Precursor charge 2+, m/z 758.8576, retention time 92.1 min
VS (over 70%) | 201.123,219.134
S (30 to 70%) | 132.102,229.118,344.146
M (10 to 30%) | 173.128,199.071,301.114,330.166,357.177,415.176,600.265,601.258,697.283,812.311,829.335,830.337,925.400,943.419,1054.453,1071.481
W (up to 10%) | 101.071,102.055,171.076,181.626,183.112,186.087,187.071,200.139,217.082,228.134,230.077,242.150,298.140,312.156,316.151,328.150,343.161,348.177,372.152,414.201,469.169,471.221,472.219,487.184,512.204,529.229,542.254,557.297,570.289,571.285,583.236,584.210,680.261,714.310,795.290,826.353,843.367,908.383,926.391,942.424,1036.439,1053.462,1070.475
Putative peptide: DIDANANDLQVESL, probability 0.99
PTMs: none
Monoisotopic mass: 1515.7053 Da
Precursor error: -3.1 ppm
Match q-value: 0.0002
Measured neutral mass: 1515.701 Da
Order taken from the database: D1-I2, A4-N5
Peaks accounted for: 101.071 (immonium Q), 102.055 (immonium E), 132.102 (y1+), 186.087 (internal AN), 187.071 (internal DA), 199.071 (internal ES-H2O), 200.139 (internal QV-CO), 201.123 (a2+), 217.082 (internal ES), 219.134 (y2+), 228.134 (internal QV), 229.118 (b2+), 230.077 (internal ND), 242.150 (internal LQ), 301.114 (internal DAN), 316.151 (a3+), 330.166 (y3-H2O+), 343.161 (internal NDL), 344.146 (b3+), 348.177 (y3+), 357.177 (internal DLQ), 372.152 (internal DANA), 414.201 (internal IDAN), 471.221 (internal NDLQ), 512.204 (b5-NH3+), 529.229 (b5+), 557.297 (y5-H2O+), 583.236 (b6-NH3+), 600.265 (b6+), 697.283 (b7-NH3+), 714.310 (b7+), 812.311 (b8-NH3+), 829.335 (b8+), 830.337 (b8+ iso1), 925.400 (b9-NH3+), 942.424 (b9+), 1053.462 (b10-NH3+), 1070.475 (b10+)

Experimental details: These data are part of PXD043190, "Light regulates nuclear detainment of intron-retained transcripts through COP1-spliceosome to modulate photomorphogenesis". Species sampled: Arabidopsis thaliana. Sample details: genotype: DCS2 overexpression (YFP tag); treatment: immunoprecipitation bait DCS2 (YFP tag). Enzyme: trypsin. Mass spectrometer: Orbitrap Fusion. Fragmentation method: HCD.